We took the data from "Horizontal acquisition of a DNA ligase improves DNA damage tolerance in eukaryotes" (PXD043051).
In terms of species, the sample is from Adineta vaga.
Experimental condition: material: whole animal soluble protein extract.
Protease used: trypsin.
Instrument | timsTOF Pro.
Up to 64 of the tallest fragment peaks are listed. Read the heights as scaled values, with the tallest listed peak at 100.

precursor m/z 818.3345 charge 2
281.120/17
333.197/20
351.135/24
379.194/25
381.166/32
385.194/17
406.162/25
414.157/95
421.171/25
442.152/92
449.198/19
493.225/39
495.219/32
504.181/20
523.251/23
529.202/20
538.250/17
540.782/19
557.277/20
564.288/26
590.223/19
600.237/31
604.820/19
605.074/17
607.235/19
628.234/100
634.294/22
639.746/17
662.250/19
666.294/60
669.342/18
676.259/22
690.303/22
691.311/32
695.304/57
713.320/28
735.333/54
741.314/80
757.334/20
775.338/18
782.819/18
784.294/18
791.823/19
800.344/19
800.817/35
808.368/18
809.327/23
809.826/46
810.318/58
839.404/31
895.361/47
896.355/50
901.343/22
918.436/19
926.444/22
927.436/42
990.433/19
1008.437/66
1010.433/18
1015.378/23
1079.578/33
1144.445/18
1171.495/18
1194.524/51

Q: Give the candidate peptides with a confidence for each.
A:
- SC[Carbamidomethyl]GHWLC[Carbamidomethyl]NQC[Carbamidomethyl]WK (secure, 99%)

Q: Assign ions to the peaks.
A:
y2	333.197
int. GHW	381.166
a4	414.157
b4	442.152
y3	493.225
a5	600.237
b5	628.234
y9^2+	666.294
a6	713.320
y5	735.333
b6	741.314
parent-H2O^2+	809.327
parent-NH3^2+	809.826
y6	895.361
b7	901.343
y7	1008.437
b8	1015.378
y8	1194.524